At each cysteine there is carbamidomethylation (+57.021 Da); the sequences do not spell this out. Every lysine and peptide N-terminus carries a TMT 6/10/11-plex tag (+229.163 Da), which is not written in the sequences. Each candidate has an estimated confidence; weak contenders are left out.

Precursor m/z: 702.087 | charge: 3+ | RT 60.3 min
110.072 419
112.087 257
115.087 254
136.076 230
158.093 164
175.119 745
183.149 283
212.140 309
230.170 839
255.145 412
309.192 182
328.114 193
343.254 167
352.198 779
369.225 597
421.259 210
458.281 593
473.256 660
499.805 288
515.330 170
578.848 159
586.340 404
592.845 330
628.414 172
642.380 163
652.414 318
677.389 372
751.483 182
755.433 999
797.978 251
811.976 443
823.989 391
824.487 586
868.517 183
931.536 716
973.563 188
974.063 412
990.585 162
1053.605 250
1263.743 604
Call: LDQVRPISSQVGLLPPR
Reliability: high
Chemical formula: C91[13C]4H163N26[15N]O26; Monoisotopic mass: 2103.2367 Da; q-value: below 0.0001; Neutral mass: 2103.239 Da; Order not shown by the fragments: V4-R5, P6-I7, S8-Q10
Annotation:
- y1, 175.119
- y3, 369.225
- y6, 652.414
- y7, 751.483
- y10, 1053.605
- y12, 1263.743
- y15 2+, 823.989
- b1, 343.254
- b2, 458.281
- b3, 586.340
- b5 2+, 421.259
- b10 2+, 677.389
- b12 2+, 755.433
- b13 2+, 811.976
- b14 2+, 868.517
- y1-NH3, 158.093
- y2-NH3, 255.145
- y3-NH3, 352.198
- b5-NH3, 824.487
- Imm-R-NH3, 112.087
- cleaved tag, 230.170

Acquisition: The analysed material came from Synechococcus elongatus PCC 7942 = FACHB-805. Protein pellets digested with trypsin in ammonium bicarbonate/trifluoroethanol after TCEP/iodoacetamide; C18 StageTip cleanup; TMT labelling, pooled, SepPak cleanup; nanoLC C18 125 min gradient; Q Exactive HF-X, top-10 HCD. The sample: strain: PCC 7942. The enzyme used for digestion was trypsin.